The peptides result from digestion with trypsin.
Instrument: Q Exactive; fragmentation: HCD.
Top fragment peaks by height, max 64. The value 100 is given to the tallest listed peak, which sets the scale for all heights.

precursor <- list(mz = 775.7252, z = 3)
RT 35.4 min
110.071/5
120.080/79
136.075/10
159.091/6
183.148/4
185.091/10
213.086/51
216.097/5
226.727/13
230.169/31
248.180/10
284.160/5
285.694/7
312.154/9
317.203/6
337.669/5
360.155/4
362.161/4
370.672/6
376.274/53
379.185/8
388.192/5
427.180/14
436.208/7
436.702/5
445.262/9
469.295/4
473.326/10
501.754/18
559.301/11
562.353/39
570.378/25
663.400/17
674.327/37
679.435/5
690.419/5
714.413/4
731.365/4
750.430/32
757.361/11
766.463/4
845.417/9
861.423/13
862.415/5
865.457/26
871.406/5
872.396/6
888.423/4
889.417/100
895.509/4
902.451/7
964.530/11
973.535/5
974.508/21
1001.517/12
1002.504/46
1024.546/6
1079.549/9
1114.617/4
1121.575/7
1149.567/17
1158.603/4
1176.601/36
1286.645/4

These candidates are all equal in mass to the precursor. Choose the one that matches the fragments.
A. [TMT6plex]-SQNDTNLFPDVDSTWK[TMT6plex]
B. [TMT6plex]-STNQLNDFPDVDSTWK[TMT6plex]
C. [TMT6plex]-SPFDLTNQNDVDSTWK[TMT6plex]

A, which is [TMT6plex]-SQNDTNLFPDVDSTWK[TMT6plex].

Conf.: 0.99
Annotated peaks: F immonium at 120.080, W immonium at 159.091, internal-PD-CO at 185.091, internal-PD at 213.086, internal-TN at 216.097, whole tag at 230.169, internal-PDV at 312.154, b1 at 317.203, internal-FPD at 360.155, y1 at 376.274, internal-PDVD at 427.180, b2 at 445.262, b3 at 559.301, y2 at 562.353, y3 at 663.400, b4 at 674.327, y4 at 750.430, b5-H2O at 757.361, a6 at 861.423, a6 M+1 at 862.415, y5 at 865.457, b6-H2O at 871.406, b6-NH3 at 872.396, b6 at 889.417, y6 at 964.530, a7 at 974.508, b7 at 1002.504, y7 at 1079.549, a8 at 1121.575, b8 at 1149.567, y8-H2O at 1158.603, y8 at 1176.601
Further peaks fit a co-eluting peptide: [TMT6plex]-VSWQDGVLGTNC[Carbamidomethyl]PIPPK[TMT6plex]/3 at m/z 776.09, with y2 at 473.326, y3 at 570.378, b6 at 902.451, b7 at 1001.517, b8 at 1114.617